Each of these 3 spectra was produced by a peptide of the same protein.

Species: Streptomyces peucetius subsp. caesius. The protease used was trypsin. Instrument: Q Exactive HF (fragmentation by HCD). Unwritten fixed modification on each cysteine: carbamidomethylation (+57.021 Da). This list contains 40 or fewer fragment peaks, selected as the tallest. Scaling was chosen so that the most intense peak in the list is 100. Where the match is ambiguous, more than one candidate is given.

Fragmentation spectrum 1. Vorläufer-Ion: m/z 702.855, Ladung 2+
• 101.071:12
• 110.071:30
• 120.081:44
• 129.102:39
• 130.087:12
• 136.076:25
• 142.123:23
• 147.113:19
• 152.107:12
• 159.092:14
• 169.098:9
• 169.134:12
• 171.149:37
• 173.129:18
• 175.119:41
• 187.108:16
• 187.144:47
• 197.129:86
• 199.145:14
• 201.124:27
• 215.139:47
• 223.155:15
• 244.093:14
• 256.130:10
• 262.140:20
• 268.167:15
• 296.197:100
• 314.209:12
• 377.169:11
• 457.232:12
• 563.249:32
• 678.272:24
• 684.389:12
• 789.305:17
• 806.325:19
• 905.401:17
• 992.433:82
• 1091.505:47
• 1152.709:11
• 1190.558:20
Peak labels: y1+ 147.113 | y2+ 262.140 | y3+ 377.169 | y4+ 563.249 | y5+ 678.272 | y6+ 806.325 | y7+ 905.401 | y8+ 992.433 | y9+ 1091.505 | y10+ 1190.558 | b2+ 215.139 | b3+ 314.209 | y1-H2O+ 129.102 | y1-NH3+ 130.087 | y6-NH3+ 789.305 | b2-H2O+ 197.129 | b3-H2O+ 296.197 | a2+ 187.144 | int. VS-H2O 169.098 | int. VV-CO 171.149 | int. TV-CO 173.129 | int. VS 187.108 | int. VV 199.145 | int. TV 201.124 | int. QD 244.093 | immonium Q 101.071 | immonium W 159.092
Best candidate: LTVVSVQDWDDK [99%]

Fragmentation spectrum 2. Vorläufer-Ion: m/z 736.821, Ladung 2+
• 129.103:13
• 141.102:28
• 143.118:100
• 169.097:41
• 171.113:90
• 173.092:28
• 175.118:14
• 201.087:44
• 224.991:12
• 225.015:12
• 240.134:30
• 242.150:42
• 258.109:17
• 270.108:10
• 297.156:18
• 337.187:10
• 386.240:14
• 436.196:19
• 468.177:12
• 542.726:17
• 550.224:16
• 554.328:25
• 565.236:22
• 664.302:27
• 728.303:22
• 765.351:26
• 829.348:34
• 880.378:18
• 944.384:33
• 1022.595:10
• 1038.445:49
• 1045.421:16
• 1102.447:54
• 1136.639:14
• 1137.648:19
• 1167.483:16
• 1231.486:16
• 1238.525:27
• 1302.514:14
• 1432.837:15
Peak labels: y1+ 175.118 | y3+ 436.196 | y4+ 565.236 | y5+ 728.303 | y6+ 829.348 | y7+ 944.384 | y8+ 1045.421 | y9+ 1102.447 | y10+ 1231.486 | y11+ 1302.514 | b2+ 171.113 | b3+ 242.150 | y5-CH4SO+ 664.302 | y6-CH4SO+ 765.351 | y7-CH4SO+ 880.378 | y9-CH4SO+ 1038.445 | y9-H2O++ 542.726 | y10-CH4SO+ 1167.483 | y11-CH4SO+ 1238.525 | a2+ 143.118 | int. AE-CO 173.092 | int. AE 201.087 | int. AEG 258.109
Best candidate: AVAEGTDTYEM[Oxidation]NR [99%]

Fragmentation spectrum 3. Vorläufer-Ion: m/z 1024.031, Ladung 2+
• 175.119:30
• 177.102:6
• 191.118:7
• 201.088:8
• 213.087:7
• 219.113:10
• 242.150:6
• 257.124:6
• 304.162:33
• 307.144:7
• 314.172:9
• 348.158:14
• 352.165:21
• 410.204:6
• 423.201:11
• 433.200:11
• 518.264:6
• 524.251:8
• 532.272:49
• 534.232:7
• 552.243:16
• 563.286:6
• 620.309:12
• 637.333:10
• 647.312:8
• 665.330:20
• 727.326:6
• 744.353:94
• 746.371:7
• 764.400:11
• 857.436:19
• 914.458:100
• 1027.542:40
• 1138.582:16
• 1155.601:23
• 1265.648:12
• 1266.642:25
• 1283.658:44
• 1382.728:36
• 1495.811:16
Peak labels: y1+ 175.119 | y2+ 304.162 | y3+ 433.200 | y4+ 532.272 | y6+ 744.353 | y7+ 857.436 | y8+ 914.458 | y9+ 1027.542 | y10+ 1155.601 | y11+ 1283.658 | y12+ 1382.728 | y13+ 1495.811 | b3+ 352.165 | b4+ 423.201 | b5+ 552.243 | b6+ 665.330 | b7+ 764.400 | y6-NH3+ 727.326 | y10-NH3+ 1138.582 | y11-H2O+ 1265.648 | y11-NH3+ 1266.642 | b5-H2O+ 534.232 | a2+ 177.102 | a5+ 524.251 | a6+ 637.333 | int. FA-CO 191.118 | int. AE 201.088 | int. PD 213.087 | int. FA 219.113 | int. QI 242.150 | int. QQ 257.124 | int. AEL 314.172 | int. FAE 348.158
Best candidate: GFFAELVQQIGLPDVEER [99%]

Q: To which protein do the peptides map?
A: Fe-S cluster assembly protein SufD (sufD, A0ABY6I6X3).

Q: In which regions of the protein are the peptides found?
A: LTVVSVQDWDDK (182-193), AVAEGTDTYEMNR (291-303), GFFAELVQQIGLPDVEER (363-380).

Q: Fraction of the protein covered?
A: The peptides cover 43 of the 398 residues, i.e. 11%.